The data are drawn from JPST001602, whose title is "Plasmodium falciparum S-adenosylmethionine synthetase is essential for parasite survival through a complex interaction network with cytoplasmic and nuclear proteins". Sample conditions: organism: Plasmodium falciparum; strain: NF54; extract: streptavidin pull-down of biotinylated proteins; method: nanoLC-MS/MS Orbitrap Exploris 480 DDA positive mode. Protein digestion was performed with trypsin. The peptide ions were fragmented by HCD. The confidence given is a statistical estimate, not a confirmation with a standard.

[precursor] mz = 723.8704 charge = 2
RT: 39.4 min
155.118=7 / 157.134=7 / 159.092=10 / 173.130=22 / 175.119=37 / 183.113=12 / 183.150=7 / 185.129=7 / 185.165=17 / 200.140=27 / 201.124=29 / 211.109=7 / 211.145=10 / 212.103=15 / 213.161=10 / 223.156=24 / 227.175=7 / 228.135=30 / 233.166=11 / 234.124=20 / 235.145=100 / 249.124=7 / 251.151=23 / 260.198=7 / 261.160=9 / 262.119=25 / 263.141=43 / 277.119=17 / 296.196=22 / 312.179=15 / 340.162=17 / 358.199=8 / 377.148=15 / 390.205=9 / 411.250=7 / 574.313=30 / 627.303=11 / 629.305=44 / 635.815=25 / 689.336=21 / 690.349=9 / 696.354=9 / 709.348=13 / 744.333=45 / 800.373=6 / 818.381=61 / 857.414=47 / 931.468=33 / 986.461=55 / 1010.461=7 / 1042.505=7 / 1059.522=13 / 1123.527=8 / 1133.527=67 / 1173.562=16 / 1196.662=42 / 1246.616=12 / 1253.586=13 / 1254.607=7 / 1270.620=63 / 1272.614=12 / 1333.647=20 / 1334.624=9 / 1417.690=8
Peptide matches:
1. ISIFEIDGSYFR, probability 99%
Modifications: none | Chemical formula: C68H99N15O20 | Error: +5.0 ppm | Share of listed intensity explained: 32% | Bonds covered: 8 of 11 | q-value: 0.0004 | Stretches of unproven order: G8-F11
Marked peaks:
155.118=7 "?" / 157.134=7 "?" / 159.092=10 "?" / 173.130=22 "a2" / 175.119=37 "y1" / 183.113=12 "b2-H2O" / 183.150=7 "?" / 185.129=7 "?" / 185.165=17 "?" / 200.140=27 "?" / 201.124=29 "b2" / 211.109=7 "?" / 211.145=10 "?" / 212.103=15 "?" / 213.161=10 "?" / 223.156=24 "?" / 227.175=7 "?" / 228.135=30 "?" / 233.166=11 "?" / 234.124=20 "?" / 235.145=100 "?" / 249.124=7 "?" / 251.151=23 "?" / 260.198=7 "?" / 261.160=9 "?" / 262.119=25 "?" / 263.141=43 "?" / 277.119=17 "?" / 296.196=22 "b3-H2O" / 312.179=15 "?" / 340.162=17 "?" / 358.199=8 "?" / 377.148=15 "?" / 390.205=9 "IFE internal" / 411.250=7 "?" / 574.313=30 "?" / 627.303=11 "?" / 629.305=44 "y5" / 635.815=25 "?" / 689.336=21 "?" / 690.349=9 "?" / 696.354=9 "?" / 709.348=13 "?" / 744.333=45 "y6" / 800.373=6 "?" / 818.381=61 "?" / 857.414=47 "y7" / 931.468=33 "?" / 986.461=55 "y8" / 1010.461=7 "?" / 1042.505=7 "?" / 1059.522=13 "?" / 1123.527=8 "?" / 1133.527=67 "y9" / 1173.562=16 "?" / 1196.662=42 "?" / 1246.616=12 "y10" / 1253.586=13 "?" / 1254.607=7 "b11-H2O" / 1270.620=63 "?" / 1272.614=12 "b11" / 1333.647=20 "y11" / 1334.624=9 "?" / 1417.690=8 "?"
Probable second peptide in the scan: YVINFDFPNQIEDYVHR, charge 3, m/z 723.69; its peaks: b2 = 263.141, y2 = 312.179, y3 = 411.250, y4 = 574.313, y5 = 689.336, y6 = 818.381, y7 = 931.468, y8 = 1059.522, y9 = 1173.562, y10 = 1270.620, y11 = 1417.690